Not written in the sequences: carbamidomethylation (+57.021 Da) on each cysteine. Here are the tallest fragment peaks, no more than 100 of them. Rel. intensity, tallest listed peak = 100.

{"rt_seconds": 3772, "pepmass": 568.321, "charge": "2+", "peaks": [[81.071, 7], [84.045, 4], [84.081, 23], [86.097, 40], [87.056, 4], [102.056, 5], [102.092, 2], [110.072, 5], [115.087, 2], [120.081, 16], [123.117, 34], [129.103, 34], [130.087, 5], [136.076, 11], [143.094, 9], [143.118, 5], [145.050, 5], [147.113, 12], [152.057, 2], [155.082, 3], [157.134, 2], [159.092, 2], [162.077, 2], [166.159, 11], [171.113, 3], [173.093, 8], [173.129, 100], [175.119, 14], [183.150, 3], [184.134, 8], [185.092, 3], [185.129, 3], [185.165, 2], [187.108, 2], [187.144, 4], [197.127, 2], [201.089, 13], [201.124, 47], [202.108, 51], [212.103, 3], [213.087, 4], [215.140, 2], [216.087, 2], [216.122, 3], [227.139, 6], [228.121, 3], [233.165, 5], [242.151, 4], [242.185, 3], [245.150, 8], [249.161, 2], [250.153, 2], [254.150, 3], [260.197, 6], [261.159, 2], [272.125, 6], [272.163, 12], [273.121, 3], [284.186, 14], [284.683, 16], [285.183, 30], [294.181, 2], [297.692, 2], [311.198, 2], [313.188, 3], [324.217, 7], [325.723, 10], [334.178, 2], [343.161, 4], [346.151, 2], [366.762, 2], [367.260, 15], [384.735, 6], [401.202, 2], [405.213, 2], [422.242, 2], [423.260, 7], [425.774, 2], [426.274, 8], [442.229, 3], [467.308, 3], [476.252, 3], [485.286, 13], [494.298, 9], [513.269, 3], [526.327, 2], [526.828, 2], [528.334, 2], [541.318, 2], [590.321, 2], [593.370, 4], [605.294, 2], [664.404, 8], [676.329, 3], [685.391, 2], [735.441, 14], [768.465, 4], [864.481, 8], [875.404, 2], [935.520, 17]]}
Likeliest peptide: SLAEAAVAYIK
Match probability: 99%
Modifications: none | Theoretical neutral mass: 1134.6285 Da | Share of listed intensity explained: 47% | Protein's organism: Ectocarpus siliculosus
Peak identities: 147.113 (y_1), 260.197 (y_2), 423.260 (y_3), 494.298 (y_4), 593.370 (y_5), 664.404 (y_6), 735.441 (y_7), 864.481 (y_8), 935.520 (y_9), 201.124 (b_2), 272.163 (b_3), 401.202 (b_4), 129.103 (y_1-H2O), 130.087 (y_1-NH3), 242.185 (y_2-H2O), 254.150 (b_3-H2O), 173.129 (a_2), 242.151 (AAV internal), 272.125 (AEA internal), 313.188 (AAVA internal), 334.178 (VAY internal), 343.161 (AEAA internal), 405.213 (AVAY internal), 84.045 (E-H2O immonium), 84.081 (K-NH3 immonium), 86.097 (L/I immonium), 102.056 (E immonium), 136.076 (Y immonium)

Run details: The sample is from Ectocarpus siliculosus. Conditions of this sample: strain: Ec32; material: histones from isolated nuclei; extract: acid-extracted histones, SDS-PAGE gel band, protease digest. Peptides were generated by digestion with trypsin. Setup: Q Exactive HF-X, HCD.